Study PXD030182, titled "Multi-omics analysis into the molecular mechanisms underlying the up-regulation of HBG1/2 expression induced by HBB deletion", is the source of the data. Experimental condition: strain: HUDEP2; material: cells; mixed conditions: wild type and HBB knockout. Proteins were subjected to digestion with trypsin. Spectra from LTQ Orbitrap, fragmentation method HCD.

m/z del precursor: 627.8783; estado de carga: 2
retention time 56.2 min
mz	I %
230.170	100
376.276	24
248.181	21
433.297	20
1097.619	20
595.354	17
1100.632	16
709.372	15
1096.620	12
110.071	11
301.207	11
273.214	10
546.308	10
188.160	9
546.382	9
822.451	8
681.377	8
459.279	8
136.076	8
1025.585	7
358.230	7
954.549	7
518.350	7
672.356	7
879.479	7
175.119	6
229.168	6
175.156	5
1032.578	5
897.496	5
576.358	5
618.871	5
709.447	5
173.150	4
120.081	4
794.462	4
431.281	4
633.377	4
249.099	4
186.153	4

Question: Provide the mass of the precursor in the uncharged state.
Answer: 1253.742 Da, where the mass equals 2 times (m/z − 1.00728).

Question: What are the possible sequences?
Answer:
- [+229.1629]-AGTSYLGK[+229.1629] | 99%

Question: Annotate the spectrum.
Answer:
imm. Y: 136.076
cleaved tag: 230.170
a1: 273.214
b1: 301.207
b2: 358.230
y1: 376.276
a3: 431.281
y2: 433.297
b3: 459.279
b4: 546.308
y3: 546.382
prec-H2O 2+: 618.871
a5: 681.377
b5: 709.372
y4: 709.447
a6: 794.462
b6: 822.451
b7: 879.479
y7: 954.549

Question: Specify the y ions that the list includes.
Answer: y1, y2, y3, y4 and y7.

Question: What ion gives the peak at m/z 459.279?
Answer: It is b3 at m/z 459.279: the first 3 residues (AGT), charge 1+.

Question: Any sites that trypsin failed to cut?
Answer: It has none.

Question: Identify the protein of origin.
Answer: Pleckstrin homology domain-containing family M member 2 (PLEKHM2, Q8IWE5), residues 782 to 789.